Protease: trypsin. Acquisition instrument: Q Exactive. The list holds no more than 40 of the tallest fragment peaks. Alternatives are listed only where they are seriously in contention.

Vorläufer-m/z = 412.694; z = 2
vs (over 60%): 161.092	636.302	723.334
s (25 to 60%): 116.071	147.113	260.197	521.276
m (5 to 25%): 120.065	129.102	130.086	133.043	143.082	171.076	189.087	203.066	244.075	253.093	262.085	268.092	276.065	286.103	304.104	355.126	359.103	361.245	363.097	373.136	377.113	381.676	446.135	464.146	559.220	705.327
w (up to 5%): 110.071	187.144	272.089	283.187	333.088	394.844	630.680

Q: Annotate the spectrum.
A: 129.10 = y(1)-H2O; 130.09 = y(1)-NH3; 133.04 = Imm-C(cam); 147.11 = y(1); 161.09 = a(2); 171.08 = b(2)-H2O; 189.09 = b(2); 203.07 = internal SD; 244.08 = internal C[Carbamidomethyl]T-H2O; 260.20 = y(2); 262.09 = internal C[Carbamidomethyl]T; 276.07 = internal DC[Carbamidomethyl]; 286.10 = b(3)-H2O; 359.10 = internal DC[Carbamidomethyl]T-H2O; 361.25 = y(3); 363.10 = internal SDC[Carbamidomethyl]; 377.11 = internal DC[Carbamidomethyl]T; 446.14 = b(4)-H2O; 464.15 = b(4); 521.28 = y(4); 636.30 = y(5); 705.33 = y(6)-H2O; 723.33 = y(6)

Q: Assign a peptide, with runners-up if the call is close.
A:
1) TSDC[Carbamidomethyl]TLK (0.99)

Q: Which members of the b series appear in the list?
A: b2 and b4.

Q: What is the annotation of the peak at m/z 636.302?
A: The ion y(5) gives the peak at m/z 636.302; it corresponds to the last 5 residues (DCTLK), charge 1+.

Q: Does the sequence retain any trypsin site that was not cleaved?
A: Missed cleavages: none.